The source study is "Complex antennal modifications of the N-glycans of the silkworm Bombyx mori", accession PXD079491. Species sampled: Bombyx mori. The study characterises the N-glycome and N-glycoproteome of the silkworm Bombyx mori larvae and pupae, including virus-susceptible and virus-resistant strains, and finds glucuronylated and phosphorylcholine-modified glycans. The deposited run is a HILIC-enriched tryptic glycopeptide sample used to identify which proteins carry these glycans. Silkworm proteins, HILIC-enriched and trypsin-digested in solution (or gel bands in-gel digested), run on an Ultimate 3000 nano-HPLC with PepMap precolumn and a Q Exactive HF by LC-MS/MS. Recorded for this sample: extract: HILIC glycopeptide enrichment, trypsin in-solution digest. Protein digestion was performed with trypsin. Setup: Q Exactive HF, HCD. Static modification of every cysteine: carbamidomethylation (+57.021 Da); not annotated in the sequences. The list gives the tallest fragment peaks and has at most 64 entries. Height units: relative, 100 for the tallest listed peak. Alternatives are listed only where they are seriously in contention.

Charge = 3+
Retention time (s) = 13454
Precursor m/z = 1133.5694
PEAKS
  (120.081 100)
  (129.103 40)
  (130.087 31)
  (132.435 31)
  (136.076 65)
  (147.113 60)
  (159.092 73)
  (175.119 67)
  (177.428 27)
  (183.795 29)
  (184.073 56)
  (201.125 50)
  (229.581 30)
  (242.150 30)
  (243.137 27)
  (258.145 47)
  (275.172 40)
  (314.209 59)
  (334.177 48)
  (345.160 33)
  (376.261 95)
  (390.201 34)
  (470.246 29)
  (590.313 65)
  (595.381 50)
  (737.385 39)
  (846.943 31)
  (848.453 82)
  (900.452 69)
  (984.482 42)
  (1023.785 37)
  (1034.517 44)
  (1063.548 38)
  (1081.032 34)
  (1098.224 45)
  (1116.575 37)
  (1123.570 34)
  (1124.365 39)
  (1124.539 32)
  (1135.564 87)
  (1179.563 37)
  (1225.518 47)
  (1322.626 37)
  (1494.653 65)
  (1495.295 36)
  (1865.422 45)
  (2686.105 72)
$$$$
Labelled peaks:
- y1 +K, 147.113
- y2 +Q, 275.172
- y3 +D, 390.201
- y5 +TV, 590.313
- y6 +F, 737.385
- y7 +Y, 900.452
- y11, 1322.626
- y13 +GD, 1494.653
- b2 +SL, 201.125
- b3 +I, 314.209
- y1-H2O, 129.103
- y1-NH3, 130.087
- y2-NH3, 258.145
- b6-H2O, 595.381
- internal-ALG, 242.150
- internal-LCA, 345.160
- imm(F), 120.081
- imm(Y), 136.076
Candidate: SLIISVLEGVCYLLCALGDGSMFYFTVDQK
Probability: 90%
Chemical formula: C154H240N34O46S3
Precursor mass error: +6.3 ppm
Intensity explained: 41%
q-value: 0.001
Source protein: DNA damage-binding protein 1 (A0A8R2AJ91)
Measured neutral mass: 3397.686 Da
Residues whose order the peaks leave open: S1-L2, I4-L17, G18-D19, G20-F23, T26-V27